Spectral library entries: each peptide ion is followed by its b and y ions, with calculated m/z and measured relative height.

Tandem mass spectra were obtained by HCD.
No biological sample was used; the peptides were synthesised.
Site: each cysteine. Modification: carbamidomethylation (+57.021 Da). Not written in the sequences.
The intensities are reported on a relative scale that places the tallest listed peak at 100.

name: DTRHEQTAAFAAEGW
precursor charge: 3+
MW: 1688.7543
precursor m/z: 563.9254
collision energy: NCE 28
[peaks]
peak 205.097 I=59 [y1]
peak 262.119 I=70 [y2]
peak 384.175 I=3 [b6^2+]
peak 391.161 I=3 [y3]
peak 434.699 I=6 [b7^2+]
peak 462.198 I=1 [y4]
peak 470.218 I=26 [b8^2+]
peak 505.736 I=94 [b9^2+]
peak 510.242 I=2 [b4]
peak 579.270 I=74 [b10^2+]
peak 614.789 I=100 [b11^2+]
peak 639.284 I=2 [b5]
peak 650.307 I=39 [b12^2+]
peak 714.829 I=15 [b13^2+]
peak 743.339 I=13 [b14^2+]
peak 767.343 I=2 [b6]
peak 868.391 I=1 [b7]
peak 939.428 I=4 [b8]
peak 1010.465 I=9 [b9]
peak 1157.533 I=5 [b10]
peak 1228.571 I=4 [b11]

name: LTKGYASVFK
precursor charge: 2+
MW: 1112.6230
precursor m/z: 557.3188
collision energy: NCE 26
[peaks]
peak 147.113 I=12 [y1]
peak 215.139 I=18 [b2]
peak 294.181 I=15 [y2]
peak 343.234 I=4 [b3]
peak 393.250 I=2 [y3]
peak 400.255 I=4 [b4]
peak 450.253 I=100 [y8^2+]
peak 480.282 I=5 [y4]
peak 500.777 I=55 [y9^2+]
peak 551.319 I=9 [y5]
peak 563.319 I=4 [b5]
peak 634.356 I=3 [b6]
peak 714.382 I=9 [y6]
peak 721.388 I=2 [b7]
peak 771.404 I=78 [y7]
peak 820.456 I=8 [b8]
peak 899.499 I=38 [y8]
peak 967.525 I=6 [b9]
peak 1000.546 I=7 [y9]

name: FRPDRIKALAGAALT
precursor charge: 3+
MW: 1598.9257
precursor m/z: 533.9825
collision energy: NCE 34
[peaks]
peak 120.066 I=18 [y1]
peak 233.150 I=7 [y2]
peak 304.177 I=5 [b2]
peak 457.272 I=1 [b7^2+]
peak 516.257 I=4 [b4]
peak 549.333 I=2 [b9^2+]
peak 584.851 I=4 [b10^2+]
peak 613.362 I=8 [b11^2+]
peak 648.880 I=54 [b12^2+]
peak 684.399 I=100 [b13^2+]
peak 726.936 I=10 [y14^2+]
peak 740.941 I=14 [b14^2+]

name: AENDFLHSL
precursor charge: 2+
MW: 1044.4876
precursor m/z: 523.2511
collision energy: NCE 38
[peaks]
peak 110.071 I=82 [immonium H]
peak 132.102 I=6 [y1]
peak 201.087 I=65 [b2]
peak 219.134 I=14 [y2]
peak 356.193 I=100 [y3]
peak 430.157 I=3 [b4]
peak 469.277 I=21 [y4]
peak 616.345 I=14 [y5]
peak 731.372 I=11 [y6]
peak 845.415 I=19 [y7]

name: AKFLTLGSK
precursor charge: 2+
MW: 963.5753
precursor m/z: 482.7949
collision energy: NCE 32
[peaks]
peak 147.113 I=4 [y1]
peak 200.139 I=22 [b2]
peak 234.145 I=5 [y2]
peak 291.166 I=16 [y3]
peak 347.208 I=9 [b3]
peak 404.250 I=13 [y4]
peak 447.276 I=15 [y8^2+]
peak 460.292 I=2 [b4]
peak 505.298 I=23 [y5]
peak 618.382 I=29 [y6]
peak 765.451 I=100 [y7]
peak 893.545 I=2 [y8]

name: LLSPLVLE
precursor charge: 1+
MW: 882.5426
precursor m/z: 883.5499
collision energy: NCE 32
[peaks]
peak 148.060 I=5 [y1]
peak 227.175 I=22 [b2]
peak 261.145 I=14 [y2]
peak 314.207 I=23 [b3]
peak 360.213 I=13 [y3]
peak 411.260 I=38 [b4]
peak 473.297 I=3 [y4]
peak 524.344 I=47 [b5]
peak 570.350 I=100 [y5]
peak 623.413 I=71 [b6]
peak 657.382 I=14 [y6]
peak 736.497 I=10 [b7]

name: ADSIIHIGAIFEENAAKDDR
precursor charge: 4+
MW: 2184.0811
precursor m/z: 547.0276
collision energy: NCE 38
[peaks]
peak 175.119 I=55 [y1]
peak 187.071 I=44 [b2]
peak 267.138 I=2 [y4^2+]
peak 274.103 I=8 [b3]
peak 290.146 I=100 [y2]
peak 302.656 I=5 [y5^2+]
peak 338.175 I=9 [y6^2+]
peak 387.187 I=3 [b4]
peak 395.196 I=10 [y7^2+]
peak 405.173 I=33 [y3]
peak 459.717 I=10 [y8^2+]
peak 460.225 I=4 [y12^3+]
peak 524.239 I=10 [y9^2+]
peak 533.268 I=29 [y4]
peak 562.613 I=7 [y15^3+]
peak 597.773 I=23 [y10^2+]
peak 604.305 I=50 [y5]
peak 637.330 I=4 [b6]
peak 654.315 I=6 [y11^2+]
peak 675.342 I=37 [y6]
peak 689.833 I=1 [y12^2+]
peak 718.344 I=13 [y13^2+]
peak 750.414 I=2 [b7]
peak 774.886 I=7 [y14^2+]
peak 789.385 I=43 [y7]
peak 791.399 I=3 [b15^2+]
peak 807.436 I=14 [b8]
peak 843.416 I=7 [y15^2+]
peak 878.473 I=5 [b9]
peak 918.428 I=32 [y8]
peak 1047.470 I=27 [y9]
peak 1194.539 I=27 [y10]
peak 1307.623 I=3 [y11]
peak 1435.681 I=8 [y13]
peak 1548.765 I=2 [y14]

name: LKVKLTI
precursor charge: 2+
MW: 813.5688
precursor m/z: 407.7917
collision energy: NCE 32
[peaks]
peak 132.102 I=66 [y1]
peak 233.150 I=37 [y2]
peak 242.186 I=44 [b2]
peak 341.255 I=57 [b3]
peak 346.234 I=13 [y3]
peak 351.250 I=46 [y6^2+]
peak 469.350 I=25 [b4]
peak 474.329 I=48 [y4]
peak 573.397 I=100 [y5]
peak 582.434 I=8 [b5]
peak 701.492 I=69 [y6]

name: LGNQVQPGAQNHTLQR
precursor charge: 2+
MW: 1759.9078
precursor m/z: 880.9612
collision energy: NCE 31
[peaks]
peak 175.119 I=4 [y1]
peak 285.156 I=4 [b3]
peak 303.178 I=4 [y2]
peak 413.214 I=13 [b4]
peak 416.262 I=4 [y3]
peak 512.283 I=13 [b5]
peak 517.309 I=4 [y4]
peak 561.294 I=8 [y10^2+]
peak 625.323 I=3 [y11^2+]
peak 640.341 I=11 [b6]
peak 654.368 I=3 [y5]
peak 674.858 I=1 [y12^2+]
peak 738.887 I=1 [y13^2+]
peak 768.411 I=5 [y6]
peak 795.908 I=4 [y14^2+]
peak 824.419 I=3 [y15^2+]
peak 896.470 I=3 [y7]
peak 967.507 I=3 [y8]
peak 1024.528 I=5 [y9]
peak 1121.581 I=100 [y10]
peak 1249.640 I=27 [y11]
peak 1348.708 I=8 [y12]

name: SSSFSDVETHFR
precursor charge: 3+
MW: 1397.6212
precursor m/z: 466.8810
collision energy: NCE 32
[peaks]
peak 175.071 I=48 [b2]
peak 175.119 I=21 [y1]
peak 230.127 I=9 [y3^2+]
peak 262.103 I=3 [b3]
peak 280.651 I=13 [y4^2+]
peak 322.187 I=31 [y2]
peak 345.172 I=6 [y5^2+]
peak 394.706 I=28 [y6^2+]
peak 452.220 I=19 [y7^2+]
peak 459.246 I=35 [y3]
peak 495.736 I=66 [y8^2+]
peak 560.294 I=71 [y4]
peak 569.270 I=23 [y9^2+]
peak 612.786 I=14 [y10^2+]
peak 656.302 I=4 [y11^2+]
peak 689.337 I=100 [y5]
peak 788.405 I=46 [y6]
peak 903.432 I=44 [y7]
peak 990.464 I=85 [y8]
peak 1137.532 I=2 [y9]

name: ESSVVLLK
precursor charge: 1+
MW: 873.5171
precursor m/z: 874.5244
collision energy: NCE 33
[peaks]
peak 147.113 I=36 [y1]
peak 217.082 I=8 [b2]
peak 260.197 I=48 [y2]
peak 304.114 I=41 [b3]
peak 373.281 I=82 [y3]
peak 403.182 I=95 [b4]
peak 472.349 I=59 [y4]
peak 502.251 I=100 [b5]
peak 571.418 I=8 [y5]
peak 615.335 I=32 [b6]
peak 658.450 I=7 [y6]
peak 728.419 I=10 [b7]
peak 745.482 I=5 [y7]

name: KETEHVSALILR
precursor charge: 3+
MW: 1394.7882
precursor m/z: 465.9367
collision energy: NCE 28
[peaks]
peak 175.119 I=10 [y1]
peak 257.689 I=1 [y4^2+]
peak 258.145 I=2 [b2]
peak 288.203 I=6 [y2]
peak 313.151 I=36 [b5^2+]
peak 362.685 I=14 [b6^2+]
peak 386.258 I=2 [y7^2+]
peak 401.287 I=15 [y3]
peak 406.201 I=12 [b7^2+]
peak 441.719 I=6 [b8^2+]
peak 454.787 I=10 [y8^2+]
peak 488.235 I=7 [b4]
peak 498.261 I=4 [b9^2+]
peak 514.371 I=20 [y4]
peak 519.309 I=2 [y9^2+]
peak 569.833 I=11 [y10^2+]
peak 585.408 I=28 [y5]
peak 625.294 I=46 [b5]
peak 634.354 I=26 [y11^2+]
peak 672.440 I=100 [y6]
peak 724.362 I=2 [b6]
peak 771.509 I=14 [y7]
peak 882.432 I=2 [b8]

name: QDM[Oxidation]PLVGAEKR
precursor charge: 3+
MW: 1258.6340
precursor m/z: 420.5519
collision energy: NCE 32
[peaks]
peak 175.119 I=19 [y1]
peak 216.632 I=2 [y3^2+]
peak 244.093 I=4 [b2]
peak 252.150 I=6 [y4^2+]
peak 280.661 I=20 [y5^2+]
peak 303.214 I=28 [y2]
peak 330.195 I=11 [y6^2+]
peak 386.737 I=5 [y7^2+]
peak 391.128 I=13 [b3]
peak 432.257 I=15 [y3]
peak 435.264 I=24 [y8^2+]
peak 488.181 I=6 [b4]
peak 503.294 I=11 [y4]
peak 508.781 I=1 [y9^2+]
peak 560.315 I=100 [y5]
peak 601.265 I=6 [b5]
peak 659.383 I=59 [y6]
peak 772.468 I=11 [y7]
peak 869.520 I=7 [y8]